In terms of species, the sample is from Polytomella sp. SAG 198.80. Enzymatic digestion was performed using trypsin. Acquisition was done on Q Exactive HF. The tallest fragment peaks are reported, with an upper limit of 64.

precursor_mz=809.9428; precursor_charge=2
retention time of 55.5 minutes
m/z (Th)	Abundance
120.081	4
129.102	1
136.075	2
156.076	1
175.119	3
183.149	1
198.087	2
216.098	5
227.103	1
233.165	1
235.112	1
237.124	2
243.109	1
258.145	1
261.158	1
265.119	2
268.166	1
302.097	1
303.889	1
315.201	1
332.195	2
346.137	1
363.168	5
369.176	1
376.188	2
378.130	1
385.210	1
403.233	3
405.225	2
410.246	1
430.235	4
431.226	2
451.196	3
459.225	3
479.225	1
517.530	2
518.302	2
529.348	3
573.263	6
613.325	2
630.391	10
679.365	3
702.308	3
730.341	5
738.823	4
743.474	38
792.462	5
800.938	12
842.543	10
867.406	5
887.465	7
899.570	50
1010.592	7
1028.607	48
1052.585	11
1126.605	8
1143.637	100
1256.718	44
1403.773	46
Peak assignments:
mz,ion
175.119,y1 +R
529.348,y5
630.391,y6 +T
743.474,y7 +L
842.543,y8 +V
899.570,y9 +G
1028.607,y10 +E
1143.637,y11 +D
1256.718,y12 +L
1403.773,y13 +F
216.098,b2 +QS
363.168,b3 +F
1010.592,y10-H2O
1126.605,y11-NH3
198.087,b2-H2O
346.137,b3-NH3
459.225,b4-NH3
573.263,b5-H2O
702.308,b6-H2O
800.938,parent-H2O++
233.165,internal-FL-CO
261.158,internal-FL
302.097,internal-DEG
376.188,internal-FLD
120.081,immonium F
Peptide matches:
1) QSFLDEGVLTALAVR, near certain
Modified residues: none; Monoisotopic mass: 1617.8726 Da; Precursor mass error: -1.0 ppm; Explained intensity: 83%; Cleavages seen: 10 of 14; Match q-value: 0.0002; Order not fixed by the main ion series: Q1-S2, A11-V14